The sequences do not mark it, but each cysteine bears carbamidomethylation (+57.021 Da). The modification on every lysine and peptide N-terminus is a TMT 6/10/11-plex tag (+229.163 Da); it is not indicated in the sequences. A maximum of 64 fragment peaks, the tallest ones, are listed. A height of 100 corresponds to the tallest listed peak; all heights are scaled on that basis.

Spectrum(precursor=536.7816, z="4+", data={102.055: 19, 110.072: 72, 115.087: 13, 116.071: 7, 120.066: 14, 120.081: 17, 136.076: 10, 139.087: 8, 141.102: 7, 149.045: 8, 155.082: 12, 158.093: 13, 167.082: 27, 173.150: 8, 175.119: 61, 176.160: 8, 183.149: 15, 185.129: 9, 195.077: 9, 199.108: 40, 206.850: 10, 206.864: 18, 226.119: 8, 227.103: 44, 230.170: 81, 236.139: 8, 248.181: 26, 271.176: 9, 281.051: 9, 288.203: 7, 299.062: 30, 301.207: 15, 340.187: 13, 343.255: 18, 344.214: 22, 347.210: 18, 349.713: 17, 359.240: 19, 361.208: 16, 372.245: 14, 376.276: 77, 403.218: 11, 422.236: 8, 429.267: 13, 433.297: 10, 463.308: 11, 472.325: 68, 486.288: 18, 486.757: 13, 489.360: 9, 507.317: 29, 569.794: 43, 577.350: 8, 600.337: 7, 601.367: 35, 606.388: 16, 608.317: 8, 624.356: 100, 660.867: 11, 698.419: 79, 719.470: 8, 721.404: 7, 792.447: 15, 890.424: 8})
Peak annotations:
- y1, 175.119
- y2, 288.203
- y3, 359.240
- y4, 472.325
- y5, 601.367
- y6, 698.419
- y6^2+, 349.713
- b1, 301.207
- b2, 372.245
- b3, 429.267
- b4, 486.288
- b5, 600.337
- b7^2+, 422.236
- b8^2+, 486.757
- y1-NH3, 158.093
- y2-NH3, 271.176
- b10-H3PO4^2+, 569.794
- int. LPE, 340.187
- E immonium, 102.055
- tag ion, 230.170
ID: AAGGNSREPS[Phospho]PLPELALR
Conf.: near certain, 98%
Alternative assignments: none
Mods: phosphorylation on S10
Molecular formula: C86[13C]4H152N26[15N]O31P
Monoisotopic mass: 2143.0990 Da
Cleavages seen: 13 of 17
Source protein: T-box transcription factor TBX2 (TBX2, Q13207)
Position in protein: 648-665
Taxon: Homo sapiens

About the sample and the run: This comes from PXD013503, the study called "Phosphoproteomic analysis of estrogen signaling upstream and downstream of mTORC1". The sample was sourced from Homo sapiens. Recorded for this sample: strain: MCF-7; material: cells; mixed conditions: estrogen; estrogen plus rapamycin. Mass spectrometer used: Q Exactive.